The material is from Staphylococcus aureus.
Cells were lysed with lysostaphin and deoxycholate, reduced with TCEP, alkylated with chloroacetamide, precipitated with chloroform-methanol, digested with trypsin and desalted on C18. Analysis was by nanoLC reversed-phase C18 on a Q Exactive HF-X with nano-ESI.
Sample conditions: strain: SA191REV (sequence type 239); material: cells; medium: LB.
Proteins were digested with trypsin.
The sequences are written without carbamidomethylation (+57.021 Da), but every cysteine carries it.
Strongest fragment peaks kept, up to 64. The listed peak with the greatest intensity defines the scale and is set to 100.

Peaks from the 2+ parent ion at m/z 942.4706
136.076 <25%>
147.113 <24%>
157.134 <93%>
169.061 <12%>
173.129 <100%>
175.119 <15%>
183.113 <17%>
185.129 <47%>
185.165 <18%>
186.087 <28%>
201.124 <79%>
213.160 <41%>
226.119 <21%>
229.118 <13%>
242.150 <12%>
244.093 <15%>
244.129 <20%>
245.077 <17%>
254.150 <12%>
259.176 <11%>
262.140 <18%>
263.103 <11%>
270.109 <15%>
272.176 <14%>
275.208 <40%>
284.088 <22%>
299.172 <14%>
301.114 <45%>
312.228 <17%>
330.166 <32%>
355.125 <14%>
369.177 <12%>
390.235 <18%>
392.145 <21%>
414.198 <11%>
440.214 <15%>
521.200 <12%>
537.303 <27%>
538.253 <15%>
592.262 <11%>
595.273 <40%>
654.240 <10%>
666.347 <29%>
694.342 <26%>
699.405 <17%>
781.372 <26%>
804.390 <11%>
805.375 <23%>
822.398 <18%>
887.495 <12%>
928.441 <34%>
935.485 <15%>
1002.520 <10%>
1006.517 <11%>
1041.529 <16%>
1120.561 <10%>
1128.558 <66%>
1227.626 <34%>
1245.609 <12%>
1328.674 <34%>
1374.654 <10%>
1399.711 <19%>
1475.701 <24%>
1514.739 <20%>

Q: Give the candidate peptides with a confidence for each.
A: AIGQDATVSLFDEFDKK - 0.99

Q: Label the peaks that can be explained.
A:
y1	147.113
y2	275.208
y3	390.235
y4	537.303
y5	666.347
y6	781.372
y7	928.441
y8	1041.529
y9	1128.558
y10	1227.626
y11	1328.674
y12	1399.711
y13	1514.739
b2	185.129
b3	242.150
a2	157.134
internal-IGQ	299.172
internal-GQD	301.114
internal-FDE	392.145
internal-IGQD	414.198
Likely interfering peptide: TVEVDGYNAIQVGFEDK, 2+, precursor 942.46. Ions: b2 201.124, y2 262.140, b3 330.166, y4 538.253, y5 595.273, y6 694.342, y7 822.398, y8 935.485, y9 1006.517, y10 1120.561